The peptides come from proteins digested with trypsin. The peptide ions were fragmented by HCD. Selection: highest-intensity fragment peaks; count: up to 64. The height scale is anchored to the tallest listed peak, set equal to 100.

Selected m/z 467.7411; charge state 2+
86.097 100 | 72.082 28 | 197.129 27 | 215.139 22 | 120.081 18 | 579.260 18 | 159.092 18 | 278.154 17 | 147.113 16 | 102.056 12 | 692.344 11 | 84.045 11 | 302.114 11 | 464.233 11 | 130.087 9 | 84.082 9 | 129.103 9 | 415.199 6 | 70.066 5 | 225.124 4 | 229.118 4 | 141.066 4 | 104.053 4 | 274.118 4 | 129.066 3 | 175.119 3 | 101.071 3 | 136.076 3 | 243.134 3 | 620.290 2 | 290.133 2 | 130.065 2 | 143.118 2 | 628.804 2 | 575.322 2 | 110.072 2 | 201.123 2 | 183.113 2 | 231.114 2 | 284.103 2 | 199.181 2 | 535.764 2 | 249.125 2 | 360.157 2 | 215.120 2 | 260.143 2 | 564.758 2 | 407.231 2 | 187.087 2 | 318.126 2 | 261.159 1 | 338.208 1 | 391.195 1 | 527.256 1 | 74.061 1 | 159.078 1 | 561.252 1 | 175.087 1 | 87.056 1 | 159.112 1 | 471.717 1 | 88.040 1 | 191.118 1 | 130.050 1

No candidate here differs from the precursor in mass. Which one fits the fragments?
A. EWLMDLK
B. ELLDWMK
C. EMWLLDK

B
Looking at matched b and y ions, we get 1 for A, 7 for B and 1 for C.

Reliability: firm, 99%
What each peak is: 147.113 y(1) | 278.154 y(2) | 464.233 y(3) | 579.260 y(4) | 290.133 y(4)(2+) | 692.344 y(5) | 243.134 b(2) | 129.103 y(1)-H2O | 130.087 y(1)-NH3 | 260.143 y(2)-H2O | 561.252 y(4)-H2O | 225.124 b(2)-H2O | 338.208 b(3)-H2O | 102.056 a(1) | 215.139 a(2) | 201.123 int. LD-CO | 229.118 int. LD | 274.118 int. DW-CO | 302.114 int. DW | 318.126 int. WM | 415.199 int. LDW | 84.045 imm(E-H2O) | 84.082 imm(K-NH3) | 86.097 imm(L/I) | 88.040 imm(D) | 104.053 imm(M) | 159.092 imm(W)